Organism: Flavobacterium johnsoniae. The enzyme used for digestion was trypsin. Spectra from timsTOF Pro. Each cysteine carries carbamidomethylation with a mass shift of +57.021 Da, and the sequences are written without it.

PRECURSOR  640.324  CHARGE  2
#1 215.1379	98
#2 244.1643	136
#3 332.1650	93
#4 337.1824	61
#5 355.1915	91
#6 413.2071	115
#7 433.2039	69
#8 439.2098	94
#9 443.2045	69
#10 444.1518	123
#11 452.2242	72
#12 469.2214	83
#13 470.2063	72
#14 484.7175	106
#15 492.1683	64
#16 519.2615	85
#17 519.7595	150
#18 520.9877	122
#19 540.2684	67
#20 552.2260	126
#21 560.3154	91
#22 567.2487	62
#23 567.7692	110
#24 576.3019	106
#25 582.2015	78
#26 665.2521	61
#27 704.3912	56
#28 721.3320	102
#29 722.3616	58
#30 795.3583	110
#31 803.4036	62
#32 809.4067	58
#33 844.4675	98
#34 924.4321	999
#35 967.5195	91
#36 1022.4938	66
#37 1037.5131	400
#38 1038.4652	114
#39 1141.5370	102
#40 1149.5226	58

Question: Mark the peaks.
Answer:
215.1379,a_2
244.1643,y_2
355.1915,y_3-H2O
519.2615,y_9++
540.2684,b_5-H2O
721.3320,b_6
722.3616,y_6
809.4067,y_7
924.4321,y_8
1037.5131,y_9

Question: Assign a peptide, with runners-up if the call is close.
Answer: EILN(deam)SYSVEPK
Chance of being right: 99%

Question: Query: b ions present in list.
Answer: b6.

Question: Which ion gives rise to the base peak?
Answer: Ion: y_8. m/z: 924.4321. Corresponds to the last 8 residues (NSYSVEPK), charge 1+.